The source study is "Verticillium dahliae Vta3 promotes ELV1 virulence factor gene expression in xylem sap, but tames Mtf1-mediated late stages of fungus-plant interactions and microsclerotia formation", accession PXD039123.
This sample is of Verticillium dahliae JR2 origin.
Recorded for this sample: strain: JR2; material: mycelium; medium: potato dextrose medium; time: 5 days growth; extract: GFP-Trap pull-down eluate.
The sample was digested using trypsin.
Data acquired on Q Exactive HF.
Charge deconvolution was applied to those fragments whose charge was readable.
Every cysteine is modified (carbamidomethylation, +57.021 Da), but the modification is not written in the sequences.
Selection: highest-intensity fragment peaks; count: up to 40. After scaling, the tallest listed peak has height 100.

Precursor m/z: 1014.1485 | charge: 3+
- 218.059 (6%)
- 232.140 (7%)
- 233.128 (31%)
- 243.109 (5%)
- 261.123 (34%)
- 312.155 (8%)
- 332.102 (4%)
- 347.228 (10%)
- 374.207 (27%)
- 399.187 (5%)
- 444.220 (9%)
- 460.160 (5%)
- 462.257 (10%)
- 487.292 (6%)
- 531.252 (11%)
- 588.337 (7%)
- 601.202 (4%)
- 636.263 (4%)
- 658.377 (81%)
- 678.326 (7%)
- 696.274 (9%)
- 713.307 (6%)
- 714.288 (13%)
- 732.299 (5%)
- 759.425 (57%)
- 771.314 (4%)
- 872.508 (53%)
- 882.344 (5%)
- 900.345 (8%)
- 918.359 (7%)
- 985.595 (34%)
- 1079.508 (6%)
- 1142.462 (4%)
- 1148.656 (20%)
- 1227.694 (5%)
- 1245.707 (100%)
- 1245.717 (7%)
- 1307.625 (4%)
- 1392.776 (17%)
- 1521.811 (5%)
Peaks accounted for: {"b(2)": 218.06, "PY-CO internal": 233.13, "NQ internal": 243.11, "PY internal": 261.12, "PVD internal": 312.16, "b(3)": 332.10, "y(3)": 347.23, "PYL internal": 374.21, "PVDS internal": 399.19, "b(4)": 460.16, "y(4)": 462.26, "PYLL internal": 487.29, "PYLLT internal": 588.34, "b(6)-NH3": 601.20, "y(6)": 658.38, "b(7)-H2O": 713.31, "b(7)-NH3": 714.29, "y(7)": 759.43, "b(8)-NH3": 771.31, "y(8)": 872.51, "b(9)-NH3": 900.35, "y(9)": 985.60, "b(11)-H2O": 1142.46, "y(10)": 1148.66, "y(11)-H2O": 1227.69, "y(11)": 1245.71, "y(12)": 1392.78, "y(13)": 1521.81}
Interpretation: GCNQGTLGEGWGSGSAEFPYLLTPVDSLK
Match confidence: highly likely
Not ruled out: none close
Mods: only the fixed ones | Elemental formula: C134H202N34O45S | Theoretical neutral mass: 3039.4284 Da | Precursor error: -1.6 ppm | Intensity explained: 88% | Backbone bonds with an ion: 13 of 28 | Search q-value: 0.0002 | Measured neutral mass: 3039.424 Da | Stretches of unproven order: G1-C2, G5-A16, P24-V25, S27-K29